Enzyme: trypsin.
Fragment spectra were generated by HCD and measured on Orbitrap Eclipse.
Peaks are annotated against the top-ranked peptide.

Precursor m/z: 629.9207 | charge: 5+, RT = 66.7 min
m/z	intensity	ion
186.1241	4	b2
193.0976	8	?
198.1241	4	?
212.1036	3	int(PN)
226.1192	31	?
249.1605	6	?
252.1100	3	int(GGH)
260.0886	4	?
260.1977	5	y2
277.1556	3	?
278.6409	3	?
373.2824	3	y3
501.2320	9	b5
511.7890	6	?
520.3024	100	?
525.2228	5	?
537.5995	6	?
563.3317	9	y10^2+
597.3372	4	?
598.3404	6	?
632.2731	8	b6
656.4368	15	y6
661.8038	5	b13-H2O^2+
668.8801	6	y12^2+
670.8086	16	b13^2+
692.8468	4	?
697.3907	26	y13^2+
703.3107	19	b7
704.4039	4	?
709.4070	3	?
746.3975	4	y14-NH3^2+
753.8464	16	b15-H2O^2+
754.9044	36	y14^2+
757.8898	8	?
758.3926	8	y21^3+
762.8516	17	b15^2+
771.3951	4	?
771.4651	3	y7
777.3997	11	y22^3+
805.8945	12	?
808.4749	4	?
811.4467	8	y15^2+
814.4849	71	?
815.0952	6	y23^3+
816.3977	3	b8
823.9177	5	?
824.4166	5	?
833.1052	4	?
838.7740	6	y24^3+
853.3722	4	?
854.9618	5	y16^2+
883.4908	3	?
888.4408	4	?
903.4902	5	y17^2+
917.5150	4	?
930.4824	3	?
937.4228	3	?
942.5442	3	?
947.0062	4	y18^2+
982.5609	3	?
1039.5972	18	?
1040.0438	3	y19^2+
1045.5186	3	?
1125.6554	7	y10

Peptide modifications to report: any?
No, there is none to report.

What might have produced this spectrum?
{"GKDEAMAIGGHWSPSLDGPNPEKDPSVLIK": 0.99}